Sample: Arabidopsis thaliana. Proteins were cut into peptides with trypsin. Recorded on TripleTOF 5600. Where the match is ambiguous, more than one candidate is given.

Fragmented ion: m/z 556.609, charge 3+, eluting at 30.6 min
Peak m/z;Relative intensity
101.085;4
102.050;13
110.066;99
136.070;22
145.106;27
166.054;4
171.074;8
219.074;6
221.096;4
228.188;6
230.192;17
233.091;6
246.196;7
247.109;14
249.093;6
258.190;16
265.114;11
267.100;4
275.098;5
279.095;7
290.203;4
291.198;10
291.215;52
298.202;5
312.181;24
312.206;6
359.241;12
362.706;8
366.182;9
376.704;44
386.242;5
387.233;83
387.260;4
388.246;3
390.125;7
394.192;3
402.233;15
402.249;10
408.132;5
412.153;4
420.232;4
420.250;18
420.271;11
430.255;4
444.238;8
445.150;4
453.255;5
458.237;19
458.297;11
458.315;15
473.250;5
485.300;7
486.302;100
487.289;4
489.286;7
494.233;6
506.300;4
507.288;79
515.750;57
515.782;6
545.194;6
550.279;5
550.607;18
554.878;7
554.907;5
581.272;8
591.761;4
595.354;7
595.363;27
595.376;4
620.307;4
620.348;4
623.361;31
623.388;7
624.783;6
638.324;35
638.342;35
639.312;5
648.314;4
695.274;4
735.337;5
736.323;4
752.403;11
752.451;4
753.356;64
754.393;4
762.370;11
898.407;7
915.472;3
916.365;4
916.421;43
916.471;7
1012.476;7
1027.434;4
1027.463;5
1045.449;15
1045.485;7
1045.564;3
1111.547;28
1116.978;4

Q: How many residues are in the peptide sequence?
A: 11 residues in total.

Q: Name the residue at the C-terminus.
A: K, lysine.

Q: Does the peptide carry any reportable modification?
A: Yes. Modification(s): an iTRAQ 4-plex tag on the N-terminus and an iTRAQ 4-plex tag on K11.

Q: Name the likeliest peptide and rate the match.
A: (itraq4)-LEVHEYDMSEK(itraq4)
Reliability: high, 90%
Runners-up: (itraq4)-IEVHEYDMSEK(itraq4) [very low, 5%]
Leucine and isoleucine cannot be told apart here.

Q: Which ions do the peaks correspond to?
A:
486.302,b_3+
387.233,b_2+
507.288,y_3+
753.356,y_5+
515.750,b_7++
291.215,y_1+
376.704,b_5++
916.421,y_6+
638.324,y_4+
623.361,b_4+
595.363,a_4+
312.181,b_4++
458.237,b_6++
420.250,y_2+
550.607,prec-H2O+++
258.190,b_1+
458.315,a_3+
1045.449,y_7+
359.241,a_2+
752.403,b_5+
402.249,y_2-H2O+
581.272,b_8++
489.286,y_3-H2O+
279.095,int. YD
898.407,y_6-H2O+
1012.476,b_7-H2O+
624.783,b_9++
545.194,int. HEYD
735.337,y_5-H2O+
1027.463,y_7-H2O+
736.323,y_5-NH3+
591.761,y_8++
915.472,b_6+